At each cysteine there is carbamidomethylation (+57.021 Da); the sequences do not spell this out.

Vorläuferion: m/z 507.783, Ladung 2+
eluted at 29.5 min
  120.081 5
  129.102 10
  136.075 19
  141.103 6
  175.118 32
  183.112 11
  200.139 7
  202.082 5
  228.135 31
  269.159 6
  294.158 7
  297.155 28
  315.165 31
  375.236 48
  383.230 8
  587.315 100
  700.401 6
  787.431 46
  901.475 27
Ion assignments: 175.118 -> y1 +R; 375.236 -> y3 +SI; 587.315 -> y5 +PD; 294.158 -> y5++; 700.401 -> y6 +L; 787.431 -> y7 +S; 901.475 -> y8 +N; 228.135 -> b2 +IN; 315.165 -> b3 +S; 297.155 -> b3-H2O; 200.139 -> a2; 202.082 -> internal NS
Top candidate: INSLPDSIR (confidence 0.99)
Monoisotopic mass: 1013.5506 Da
Explained intensity: 85%
Bonds covered: 6 of 8
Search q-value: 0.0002
Order not fixed by the main ion series: P5-D6, S7-I8

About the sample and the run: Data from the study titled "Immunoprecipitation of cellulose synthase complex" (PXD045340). Species sampled: Arabidopsis thaliana. Recorded for this sample: material: seedlings; genotype: expressing LTi6b-GFP; treatment: control bait LTi6b-GFP; time: 10 days old; extract: GFP-Trap immunoprecipitation, on-bead trypsin digest. Enzyme used for proteolysis: trypsin. Data were collected with HCD fragmentation on Q Exactive.